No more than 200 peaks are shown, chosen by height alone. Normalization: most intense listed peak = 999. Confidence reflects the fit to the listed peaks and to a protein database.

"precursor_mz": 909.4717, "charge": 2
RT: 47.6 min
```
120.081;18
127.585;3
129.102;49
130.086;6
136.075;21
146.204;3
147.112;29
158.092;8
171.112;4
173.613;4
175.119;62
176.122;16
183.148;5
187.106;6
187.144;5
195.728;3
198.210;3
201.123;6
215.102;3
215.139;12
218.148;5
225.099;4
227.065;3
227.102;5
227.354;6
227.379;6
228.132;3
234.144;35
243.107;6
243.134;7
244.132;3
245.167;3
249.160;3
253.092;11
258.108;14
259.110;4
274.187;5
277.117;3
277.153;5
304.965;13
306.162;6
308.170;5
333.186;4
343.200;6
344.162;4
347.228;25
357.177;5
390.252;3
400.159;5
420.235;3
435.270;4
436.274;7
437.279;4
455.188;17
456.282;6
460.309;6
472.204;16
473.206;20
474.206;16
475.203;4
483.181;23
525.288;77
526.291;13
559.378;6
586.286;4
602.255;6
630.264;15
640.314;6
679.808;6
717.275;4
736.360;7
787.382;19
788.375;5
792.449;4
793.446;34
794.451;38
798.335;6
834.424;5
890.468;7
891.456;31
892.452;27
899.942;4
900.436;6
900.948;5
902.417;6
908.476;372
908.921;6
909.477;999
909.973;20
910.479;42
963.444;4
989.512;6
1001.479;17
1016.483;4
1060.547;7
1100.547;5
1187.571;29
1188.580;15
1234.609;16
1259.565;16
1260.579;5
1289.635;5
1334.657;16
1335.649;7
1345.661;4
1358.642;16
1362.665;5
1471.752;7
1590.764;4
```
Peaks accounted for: 147.112 y1+, 234.144 y2+, 347.228 y3+, 460.309 y4+, 559.378 y5+, 989.512 y9+, 1060.547 y10+, 1234.609 y12+, 1362.665 y13+, 1590.764 y15+, 343.200 b3+, 456.282 b4+, 1259.565 b12+, 1358.642 b13+, 736.360 b14++, 129.102 y1-H2O+, 130.086 y1-NH3+, 1345.661 y13-NH3+, 787.382 y15-NH3++, 909.477 p++, 258.108 int(AGE), 357.177 int(DIQ), 259.110 int(AGE) isotope, 909.973 p++ isotope, 910.479 p++ 2nd isotope, 1260.579 b12+ isotope
Rank 1: KVDIQSSAGEEDVLLSK
Reliability: confident, 99%
Not ruled out: n/a
Modifications: none
Molecular formula: C77H132N20O30
Cleavages seen: 11 of 16
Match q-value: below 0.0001
Protein match: Ubiquitin carboxyl-terminal hydrolase 32 (Usp32, F8VPZ3)
Position in protein: 1344-1360
Observed mass: 1816.929 Da
Order not fixed by the main ion series: K1-V2, G9-D12

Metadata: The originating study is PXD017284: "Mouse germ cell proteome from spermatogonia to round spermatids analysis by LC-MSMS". The sample originates from Mus musculus. Recorded for this sample: material: male germ cells; time: round spermatids; fraction: fraction 1. Enzyme: trypsin. Tandem mass spectra were obtained on Q Exactive HF by means of HCD fragmentation.